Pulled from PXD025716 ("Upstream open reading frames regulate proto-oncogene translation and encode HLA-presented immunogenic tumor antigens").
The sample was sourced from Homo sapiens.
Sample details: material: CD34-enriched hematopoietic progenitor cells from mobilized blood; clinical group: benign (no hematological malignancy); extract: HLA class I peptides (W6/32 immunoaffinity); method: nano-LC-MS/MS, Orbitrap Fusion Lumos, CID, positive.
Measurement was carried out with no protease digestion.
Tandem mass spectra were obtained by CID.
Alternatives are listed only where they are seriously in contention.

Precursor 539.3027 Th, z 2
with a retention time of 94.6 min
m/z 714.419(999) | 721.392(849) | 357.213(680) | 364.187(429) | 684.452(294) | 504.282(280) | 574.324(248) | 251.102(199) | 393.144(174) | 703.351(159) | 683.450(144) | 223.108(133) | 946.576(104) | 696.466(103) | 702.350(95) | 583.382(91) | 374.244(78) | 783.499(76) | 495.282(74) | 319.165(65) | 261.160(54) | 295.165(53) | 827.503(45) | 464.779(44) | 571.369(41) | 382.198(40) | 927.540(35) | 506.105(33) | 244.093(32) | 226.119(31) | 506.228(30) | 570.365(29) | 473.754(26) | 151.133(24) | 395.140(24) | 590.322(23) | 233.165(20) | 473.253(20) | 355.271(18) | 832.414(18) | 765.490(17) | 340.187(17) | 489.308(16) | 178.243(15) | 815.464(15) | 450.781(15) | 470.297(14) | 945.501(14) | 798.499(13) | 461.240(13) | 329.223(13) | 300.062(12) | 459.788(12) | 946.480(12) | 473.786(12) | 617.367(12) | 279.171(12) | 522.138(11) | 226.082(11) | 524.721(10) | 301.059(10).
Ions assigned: 223.11 -> a2 | 226.12 -> int. PQ | 233.17 -> int. LF-CO | 251.10 -> b2 | 261.16 -> int. LF | 340.19 -> y3-NH3 | 357.21 -> y3 | 364.19 -> b3 | 461.24 -> b4 | 504.28 -> y4 | 574.32 -> b5 | 617.37 -> y5 | 714.42 -> y6 | 721.39 -> b6 | 827.50 -> y7
Plausible peptides:
1. SYIPLFPQL (50%)
2. SYIPIFPQL (50%)
The I/L forms fit the peaks equally well.
Observed mass: 1076.591 Da